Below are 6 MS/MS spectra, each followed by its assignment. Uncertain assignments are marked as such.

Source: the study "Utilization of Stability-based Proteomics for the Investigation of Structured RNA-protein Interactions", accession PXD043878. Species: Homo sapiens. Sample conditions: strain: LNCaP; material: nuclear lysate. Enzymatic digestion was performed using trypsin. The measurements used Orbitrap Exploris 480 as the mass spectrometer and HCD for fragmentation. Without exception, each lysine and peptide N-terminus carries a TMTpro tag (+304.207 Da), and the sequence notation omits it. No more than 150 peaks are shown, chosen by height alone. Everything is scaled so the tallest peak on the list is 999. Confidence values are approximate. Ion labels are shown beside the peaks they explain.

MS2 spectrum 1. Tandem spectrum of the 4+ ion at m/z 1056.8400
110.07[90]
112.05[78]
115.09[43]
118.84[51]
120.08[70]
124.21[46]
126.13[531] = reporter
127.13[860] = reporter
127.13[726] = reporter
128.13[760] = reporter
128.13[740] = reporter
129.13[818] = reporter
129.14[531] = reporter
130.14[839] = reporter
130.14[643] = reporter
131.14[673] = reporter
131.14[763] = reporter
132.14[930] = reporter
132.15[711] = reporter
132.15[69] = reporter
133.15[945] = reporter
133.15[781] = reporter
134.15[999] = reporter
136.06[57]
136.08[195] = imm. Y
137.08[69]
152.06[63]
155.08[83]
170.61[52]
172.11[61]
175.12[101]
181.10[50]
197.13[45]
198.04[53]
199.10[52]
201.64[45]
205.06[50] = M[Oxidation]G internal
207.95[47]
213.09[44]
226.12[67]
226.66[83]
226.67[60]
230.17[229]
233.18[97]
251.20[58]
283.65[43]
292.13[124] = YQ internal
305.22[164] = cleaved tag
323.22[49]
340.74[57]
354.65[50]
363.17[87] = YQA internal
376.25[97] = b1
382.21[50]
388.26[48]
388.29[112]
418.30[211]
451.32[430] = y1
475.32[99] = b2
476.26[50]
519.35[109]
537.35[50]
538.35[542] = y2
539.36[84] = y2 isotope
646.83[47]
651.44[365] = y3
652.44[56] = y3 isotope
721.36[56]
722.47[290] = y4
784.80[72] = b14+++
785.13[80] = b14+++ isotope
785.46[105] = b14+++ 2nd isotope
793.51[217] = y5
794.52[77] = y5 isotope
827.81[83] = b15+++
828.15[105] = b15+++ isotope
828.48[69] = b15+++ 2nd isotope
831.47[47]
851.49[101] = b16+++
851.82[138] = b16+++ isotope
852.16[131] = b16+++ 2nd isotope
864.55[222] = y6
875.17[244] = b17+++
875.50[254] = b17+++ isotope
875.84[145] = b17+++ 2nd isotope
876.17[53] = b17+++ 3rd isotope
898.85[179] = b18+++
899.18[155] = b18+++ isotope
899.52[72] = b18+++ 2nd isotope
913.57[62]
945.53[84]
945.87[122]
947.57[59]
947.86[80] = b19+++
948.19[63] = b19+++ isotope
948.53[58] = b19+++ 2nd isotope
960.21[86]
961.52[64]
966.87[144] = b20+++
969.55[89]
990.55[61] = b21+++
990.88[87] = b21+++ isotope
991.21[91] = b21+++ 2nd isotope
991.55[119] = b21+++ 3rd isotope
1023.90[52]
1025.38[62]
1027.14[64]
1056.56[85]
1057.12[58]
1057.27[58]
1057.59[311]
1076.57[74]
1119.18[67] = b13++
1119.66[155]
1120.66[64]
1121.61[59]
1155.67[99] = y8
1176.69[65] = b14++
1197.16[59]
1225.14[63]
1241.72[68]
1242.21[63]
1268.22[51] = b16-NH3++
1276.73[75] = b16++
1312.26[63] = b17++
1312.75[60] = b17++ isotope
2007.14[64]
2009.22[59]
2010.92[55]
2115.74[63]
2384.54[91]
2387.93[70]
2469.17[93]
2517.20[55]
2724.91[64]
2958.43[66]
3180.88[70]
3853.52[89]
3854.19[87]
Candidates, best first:
  AVGKEELGKNINADEAAAM[Oxidation]GAVYQAAALSK at M+1 99%
Intensity explained: 77% | Order not fixed by the main ion series: G3-A13, Y23-Q24

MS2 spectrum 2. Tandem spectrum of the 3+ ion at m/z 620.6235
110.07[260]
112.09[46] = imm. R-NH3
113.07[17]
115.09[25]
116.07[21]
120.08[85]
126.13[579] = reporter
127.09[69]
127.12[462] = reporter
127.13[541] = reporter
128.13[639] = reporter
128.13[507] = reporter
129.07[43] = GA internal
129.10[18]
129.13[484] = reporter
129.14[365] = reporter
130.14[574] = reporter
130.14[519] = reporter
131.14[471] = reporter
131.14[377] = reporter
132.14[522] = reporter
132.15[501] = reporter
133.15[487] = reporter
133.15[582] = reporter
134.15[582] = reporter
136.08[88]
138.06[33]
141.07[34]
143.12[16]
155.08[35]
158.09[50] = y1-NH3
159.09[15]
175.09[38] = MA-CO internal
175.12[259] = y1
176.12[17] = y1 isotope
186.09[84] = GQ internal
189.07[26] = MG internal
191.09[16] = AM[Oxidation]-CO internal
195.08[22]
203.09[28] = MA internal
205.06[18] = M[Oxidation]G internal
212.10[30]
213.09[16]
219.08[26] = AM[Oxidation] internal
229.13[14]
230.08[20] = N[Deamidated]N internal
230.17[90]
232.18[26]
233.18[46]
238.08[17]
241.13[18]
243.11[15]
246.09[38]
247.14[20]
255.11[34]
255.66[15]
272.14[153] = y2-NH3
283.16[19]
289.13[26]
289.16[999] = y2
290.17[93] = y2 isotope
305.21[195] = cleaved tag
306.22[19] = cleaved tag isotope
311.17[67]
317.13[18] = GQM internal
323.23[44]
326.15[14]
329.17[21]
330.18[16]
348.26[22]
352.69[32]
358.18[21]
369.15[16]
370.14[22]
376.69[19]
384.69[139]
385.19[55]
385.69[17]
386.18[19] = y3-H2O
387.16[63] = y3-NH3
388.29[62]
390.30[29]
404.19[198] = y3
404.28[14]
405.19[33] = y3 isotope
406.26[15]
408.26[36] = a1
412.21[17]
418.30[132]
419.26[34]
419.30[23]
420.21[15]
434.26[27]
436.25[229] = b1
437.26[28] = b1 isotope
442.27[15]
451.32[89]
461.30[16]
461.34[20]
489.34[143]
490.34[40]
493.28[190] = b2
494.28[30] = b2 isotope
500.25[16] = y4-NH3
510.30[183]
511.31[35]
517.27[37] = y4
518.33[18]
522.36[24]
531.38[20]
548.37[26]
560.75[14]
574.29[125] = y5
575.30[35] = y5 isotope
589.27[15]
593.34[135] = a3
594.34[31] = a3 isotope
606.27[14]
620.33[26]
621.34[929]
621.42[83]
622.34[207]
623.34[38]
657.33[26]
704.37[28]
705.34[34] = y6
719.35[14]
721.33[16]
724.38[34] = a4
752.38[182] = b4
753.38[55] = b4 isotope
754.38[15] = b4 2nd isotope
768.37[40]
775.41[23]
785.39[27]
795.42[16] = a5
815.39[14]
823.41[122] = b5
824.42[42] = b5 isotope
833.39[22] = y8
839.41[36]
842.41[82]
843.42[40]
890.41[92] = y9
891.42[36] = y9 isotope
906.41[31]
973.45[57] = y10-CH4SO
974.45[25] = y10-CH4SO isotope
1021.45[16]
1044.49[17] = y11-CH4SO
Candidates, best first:
  MGQMAM[Oxidation]GGAMGIN[Deamidated]NR 65%
  MGQM[Oxidation]AMGGAMGIN[Deamidated]NR 30%

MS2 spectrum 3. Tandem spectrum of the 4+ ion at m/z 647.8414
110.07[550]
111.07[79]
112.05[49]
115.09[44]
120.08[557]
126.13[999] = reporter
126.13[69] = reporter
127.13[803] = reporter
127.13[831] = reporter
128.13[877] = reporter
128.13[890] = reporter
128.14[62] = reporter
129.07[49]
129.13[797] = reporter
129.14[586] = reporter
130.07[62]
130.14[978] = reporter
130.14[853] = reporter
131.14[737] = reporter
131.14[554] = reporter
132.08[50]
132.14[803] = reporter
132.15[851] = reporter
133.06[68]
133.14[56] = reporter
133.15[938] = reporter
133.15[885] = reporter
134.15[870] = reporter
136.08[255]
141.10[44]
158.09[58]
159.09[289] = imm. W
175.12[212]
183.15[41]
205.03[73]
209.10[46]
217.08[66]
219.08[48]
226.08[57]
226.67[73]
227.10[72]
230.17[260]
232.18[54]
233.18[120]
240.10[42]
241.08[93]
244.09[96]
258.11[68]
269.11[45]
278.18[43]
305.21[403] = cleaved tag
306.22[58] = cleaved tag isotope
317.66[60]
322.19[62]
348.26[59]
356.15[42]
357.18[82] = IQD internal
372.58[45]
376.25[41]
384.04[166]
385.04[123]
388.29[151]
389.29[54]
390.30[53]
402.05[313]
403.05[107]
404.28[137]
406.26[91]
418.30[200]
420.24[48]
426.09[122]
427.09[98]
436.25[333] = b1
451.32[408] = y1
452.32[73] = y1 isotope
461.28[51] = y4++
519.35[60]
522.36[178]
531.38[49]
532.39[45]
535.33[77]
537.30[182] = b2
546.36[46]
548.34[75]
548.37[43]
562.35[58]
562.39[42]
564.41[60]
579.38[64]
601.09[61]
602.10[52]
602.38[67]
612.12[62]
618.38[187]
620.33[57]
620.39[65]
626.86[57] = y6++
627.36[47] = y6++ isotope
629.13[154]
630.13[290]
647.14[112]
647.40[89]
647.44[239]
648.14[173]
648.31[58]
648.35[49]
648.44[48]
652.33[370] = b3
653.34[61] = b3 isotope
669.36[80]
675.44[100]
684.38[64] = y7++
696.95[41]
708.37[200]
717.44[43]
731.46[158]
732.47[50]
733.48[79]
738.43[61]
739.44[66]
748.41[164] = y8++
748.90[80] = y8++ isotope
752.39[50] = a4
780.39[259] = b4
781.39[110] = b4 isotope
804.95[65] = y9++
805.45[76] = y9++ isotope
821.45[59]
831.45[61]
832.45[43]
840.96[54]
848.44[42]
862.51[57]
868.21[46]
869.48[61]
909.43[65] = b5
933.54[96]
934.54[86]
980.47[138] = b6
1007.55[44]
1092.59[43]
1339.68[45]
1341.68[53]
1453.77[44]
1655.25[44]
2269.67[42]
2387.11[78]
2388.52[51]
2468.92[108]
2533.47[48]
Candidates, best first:
  MTDQEAIQDLW[Dioxidation]QWRK 75%
  MTDQEAIQDLWQW[Dioxidation]RK 10%

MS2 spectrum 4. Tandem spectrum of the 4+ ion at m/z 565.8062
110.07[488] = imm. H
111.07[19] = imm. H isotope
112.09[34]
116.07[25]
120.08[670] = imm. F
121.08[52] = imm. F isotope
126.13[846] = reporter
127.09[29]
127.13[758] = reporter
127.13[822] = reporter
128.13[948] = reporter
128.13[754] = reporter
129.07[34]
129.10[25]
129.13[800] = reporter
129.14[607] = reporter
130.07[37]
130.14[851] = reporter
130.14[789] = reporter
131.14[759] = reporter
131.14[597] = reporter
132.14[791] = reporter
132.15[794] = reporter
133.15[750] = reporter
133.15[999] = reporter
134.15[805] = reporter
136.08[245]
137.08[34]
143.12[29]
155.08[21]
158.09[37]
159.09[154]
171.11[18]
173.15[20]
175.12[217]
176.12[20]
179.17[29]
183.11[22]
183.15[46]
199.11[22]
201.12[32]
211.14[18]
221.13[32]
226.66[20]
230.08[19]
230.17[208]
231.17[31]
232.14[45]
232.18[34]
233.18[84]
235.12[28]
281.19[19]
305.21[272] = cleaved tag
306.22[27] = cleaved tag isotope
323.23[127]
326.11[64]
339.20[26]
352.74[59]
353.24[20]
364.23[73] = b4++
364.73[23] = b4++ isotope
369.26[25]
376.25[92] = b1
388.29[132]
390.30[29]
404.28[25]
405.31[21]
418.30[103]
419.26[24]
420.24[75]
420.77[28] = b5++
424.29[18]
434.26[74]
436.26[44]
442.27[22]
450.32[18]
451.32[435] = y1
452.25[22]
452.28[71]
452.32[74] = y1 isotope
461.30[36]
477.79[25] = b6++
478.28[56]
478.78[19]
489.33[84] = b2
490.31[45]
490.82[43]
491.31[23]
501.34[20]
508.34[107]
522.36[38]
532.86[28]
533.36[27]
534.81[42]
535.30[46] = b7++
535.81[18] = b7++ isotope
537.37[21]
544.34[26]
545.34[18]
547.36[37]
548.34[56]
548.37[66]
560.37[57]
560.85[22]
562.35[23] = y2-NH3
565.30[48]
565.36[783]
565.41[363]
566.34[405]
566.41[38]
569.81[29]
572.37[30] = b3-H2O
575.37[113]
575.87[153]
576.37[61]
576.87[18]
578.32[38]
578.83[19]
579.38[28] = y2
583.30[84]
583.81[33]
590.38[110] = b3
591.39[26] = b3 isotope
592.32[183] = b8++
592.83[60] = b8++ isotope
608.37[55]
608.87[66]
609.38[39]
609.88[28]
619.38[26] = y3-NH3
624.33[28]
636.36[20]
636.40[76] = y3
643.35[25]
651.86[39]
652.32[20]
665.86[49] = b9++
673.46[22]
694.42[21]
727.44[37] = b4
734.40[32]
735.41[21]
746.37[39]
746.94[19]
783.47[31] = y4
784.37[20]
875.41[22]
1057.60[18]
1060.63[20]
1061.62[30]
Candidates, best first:
  AITHLNN[Deamidated]NFM[Oxidation]FGQK 35%
  AITHLN[Deamidated]NNFM[Oxidation]FGQK 30%
  AITHLNNN[Deamidated]FM[Oxidation]FGQK 30%

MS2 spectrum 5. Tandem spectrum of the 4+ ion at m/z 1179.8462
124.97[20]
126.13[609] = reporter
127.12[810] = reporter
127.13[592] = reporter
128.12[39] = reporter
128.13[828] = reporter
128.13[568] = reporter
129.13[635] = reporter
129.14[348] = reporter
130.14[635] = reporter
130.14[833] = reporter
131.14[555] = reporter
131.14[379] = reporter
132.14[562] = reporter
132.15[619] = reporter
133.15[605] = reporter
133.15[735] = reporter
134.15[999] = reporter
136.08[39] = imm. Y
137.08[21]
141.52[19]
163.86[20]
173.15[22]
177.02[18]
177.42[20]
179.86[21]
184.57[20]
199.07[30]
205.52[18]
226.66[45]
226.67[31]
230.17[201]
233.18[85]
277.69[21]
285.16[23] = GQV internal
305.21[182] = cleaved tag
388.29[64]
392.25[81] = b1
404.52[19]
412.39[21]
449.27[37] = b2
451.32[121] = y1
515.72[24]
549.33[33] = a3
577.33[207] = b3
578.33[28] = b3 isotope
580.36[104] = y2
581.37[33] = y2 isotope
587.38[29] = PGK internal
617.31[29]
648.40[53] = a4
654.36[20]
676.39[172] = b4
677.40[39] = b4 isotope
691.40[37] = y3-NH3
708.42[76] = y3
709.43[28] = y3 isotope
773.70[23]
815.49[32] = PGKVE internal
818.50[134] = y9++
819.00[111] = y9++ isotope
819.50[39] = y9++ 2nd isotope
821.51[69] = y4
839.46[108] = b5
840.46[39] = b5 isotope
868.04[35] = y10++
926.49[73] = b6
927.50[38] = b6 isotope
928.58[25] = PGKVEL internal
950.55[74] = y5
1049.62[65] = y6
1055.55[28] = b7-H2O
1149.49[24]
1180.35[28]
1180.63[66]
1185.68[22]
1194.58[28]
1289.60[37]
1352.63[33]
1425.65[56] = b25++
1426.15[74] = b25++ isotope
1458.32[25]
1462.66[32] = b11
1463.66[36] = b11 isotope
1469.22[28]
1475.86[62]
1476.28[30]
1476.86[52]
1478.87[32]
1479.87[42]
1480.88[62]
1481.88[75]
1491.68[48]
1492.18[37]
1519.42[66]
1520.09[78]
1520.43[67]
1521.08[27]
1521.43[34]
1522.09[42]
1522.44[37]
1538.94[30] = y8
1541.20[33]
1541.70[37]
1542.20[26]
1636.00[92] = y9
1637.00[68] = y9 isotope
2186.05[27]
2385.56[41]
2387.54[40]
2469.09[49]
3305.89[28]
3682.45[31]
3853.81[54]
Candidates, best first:
  SGQVYSFGCNDEGALGRDTSVEGSEMVPGKVELQEK at M+1 40%
  SGQVYSFGCN[Deamidated]DEGALGRDTSVEGSEMVPGKVELQEK 30%

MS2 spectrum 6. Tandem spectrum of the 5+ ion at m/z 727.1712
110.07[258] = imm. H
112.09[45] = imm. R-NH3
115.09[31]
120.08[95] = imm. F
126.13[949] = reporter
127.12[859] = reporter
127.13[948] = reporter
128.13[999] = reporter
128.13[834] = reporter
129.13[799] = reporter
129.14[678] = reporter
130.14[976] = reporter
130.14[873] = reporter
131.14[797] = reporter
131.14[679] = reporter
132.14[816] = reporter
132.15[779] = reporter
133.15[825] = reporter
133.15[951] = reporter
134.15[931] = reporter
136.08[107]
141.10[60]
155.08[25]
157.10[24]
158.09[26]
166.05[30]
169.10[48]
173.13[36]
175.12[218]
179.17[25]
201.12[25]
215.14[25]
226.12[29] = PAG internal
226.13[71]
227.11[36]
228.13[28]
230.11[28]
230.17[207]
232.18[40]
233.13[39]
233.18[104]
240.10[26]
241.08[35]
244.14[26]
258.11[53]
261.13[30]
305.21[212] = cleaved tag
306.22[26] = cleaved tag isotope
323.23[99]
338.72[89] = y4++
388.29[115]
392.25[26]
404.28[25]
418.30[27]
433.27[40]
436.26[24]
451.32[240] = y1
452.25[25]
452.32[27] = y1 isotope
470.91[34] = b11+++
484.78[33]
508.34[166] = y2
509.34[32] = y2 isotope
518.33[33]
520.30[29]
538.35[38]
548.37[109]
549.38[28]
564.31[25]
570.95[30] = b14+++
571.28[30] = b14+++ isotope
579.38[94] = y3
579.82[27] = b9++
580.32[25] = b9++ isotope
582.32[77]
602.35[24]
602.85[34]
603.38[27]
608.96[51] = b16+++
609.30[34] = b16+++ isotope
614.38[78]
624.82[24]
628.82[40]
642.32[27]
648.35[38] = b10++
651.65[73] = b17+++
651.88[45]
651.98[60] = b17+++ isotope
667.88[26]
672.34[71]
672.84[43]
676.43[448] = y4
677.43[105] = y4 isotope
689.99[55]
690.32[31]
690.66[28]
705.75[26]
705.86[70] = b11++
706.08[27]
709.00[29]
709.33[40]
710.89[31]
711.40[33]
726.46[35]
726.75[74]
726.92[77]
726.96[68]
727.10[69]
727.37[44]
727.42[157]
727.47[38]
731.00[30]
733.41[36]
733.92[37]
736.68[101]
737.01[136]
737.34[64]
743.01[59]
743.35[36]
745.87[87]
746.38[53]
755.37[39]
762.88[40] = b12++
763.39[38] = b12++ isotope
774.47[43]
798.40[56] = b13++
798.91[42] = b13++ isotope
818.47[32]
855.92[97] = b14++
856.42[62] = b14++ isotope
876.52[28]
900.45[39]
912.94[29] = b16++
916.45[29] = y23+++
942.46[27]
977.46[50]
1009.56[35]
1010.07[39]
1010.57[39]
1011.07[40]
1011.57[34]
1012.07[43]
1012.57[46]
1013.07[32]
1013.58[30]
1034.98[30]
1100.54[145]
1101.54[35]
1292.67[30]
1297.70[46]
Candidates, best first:
  GRGGPPGQFHDNAN[Deamidated]GGQNGTVQEIM[Oxidation]IPAGK at M+2 90%
Intensity explained: 77% | Order not fixed by the main ion series: G1-G7, Q8-F9, N18-I26